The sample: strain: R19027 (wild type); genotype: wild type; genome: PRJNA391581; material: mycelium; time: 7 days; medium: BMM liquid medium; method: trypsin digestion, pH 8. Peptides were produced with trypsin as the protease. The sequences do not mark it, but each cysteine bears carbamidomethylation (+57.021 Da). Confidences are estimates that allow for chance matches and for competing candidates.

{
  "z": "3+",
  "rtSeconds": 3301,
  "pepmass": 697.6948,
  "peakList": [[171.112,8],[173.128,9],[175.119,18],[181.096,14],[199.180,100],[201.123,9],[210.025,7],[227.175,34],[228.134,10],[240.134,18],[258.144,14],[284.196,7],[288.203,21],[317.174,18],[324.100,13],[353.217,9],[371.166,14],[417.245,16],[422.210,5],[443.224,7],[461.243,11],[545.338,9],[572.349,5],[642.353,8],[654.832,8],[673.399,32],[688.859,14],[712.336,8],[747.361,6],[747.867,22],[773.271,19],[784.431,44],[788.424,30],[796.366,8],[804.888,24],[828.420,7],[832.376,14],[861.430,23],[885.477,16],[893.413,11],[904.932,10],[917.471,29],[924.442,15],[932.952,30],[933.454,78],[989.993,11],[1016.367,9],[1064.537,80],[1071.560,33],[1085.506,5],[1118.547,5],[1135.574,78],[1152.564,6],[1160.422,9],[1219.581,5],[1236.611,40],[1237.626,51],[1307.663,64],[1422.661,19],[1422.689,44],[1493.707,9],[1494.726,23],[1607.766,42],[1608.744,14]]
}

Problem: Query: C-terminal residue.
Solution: Arginine [R].

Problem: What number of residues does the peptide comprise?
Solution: The peptide is 19 residues long.

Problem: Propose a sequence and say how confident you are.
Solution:
1) ILGSLNADATAFEDQKELR, 99%

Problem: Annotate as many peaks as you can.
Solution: a(2) 199.180, y(8) 1064.537, y(9) 1135.574, y(11) 1307.663, b(8) 784.431, y(12) 1422.689, y(14) 1607.766, y(10) 1236.611, b(2) 227.175, y(5) 673.399, y(17)^2 932.952, y(6) 788.424, y(7) 917.471, y(2) 288.203, y(1) 175.119, int KE-H2O 240.134, y(3) 417.245, y(17)-NH3^2 924.442, int KE 258.144, int LN 228.134, int SL-CO 173.128, b(4)-H2O 353.217, y(4) 545.338, int SL 201.123, y(13) 1493.707, int LG 171.112, b(3) 284.196, y(13)^2 747.361, y(10)-NH3 1219.581, y(9)-NH3 1118.547

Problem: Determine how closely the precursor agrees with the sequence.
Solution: The computed m/z is 697.6954; the error is therefore -0.9 ppm.

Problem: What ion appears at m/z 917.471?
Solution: That peak, m/z 917.471, is y(7): the last 7 residues (EDQKELR), charge 1+.

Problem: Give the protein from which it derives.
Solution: Aspartate-semialdehyde dehydrogenase (SMACR_01246, A0A8S8ZET6), residues 219 to 237.

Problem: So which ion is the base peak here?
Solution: The peak at m/z 199.180 is assigned to a(2), which represents the first 2 residues (IL), charge 1+, minus CO.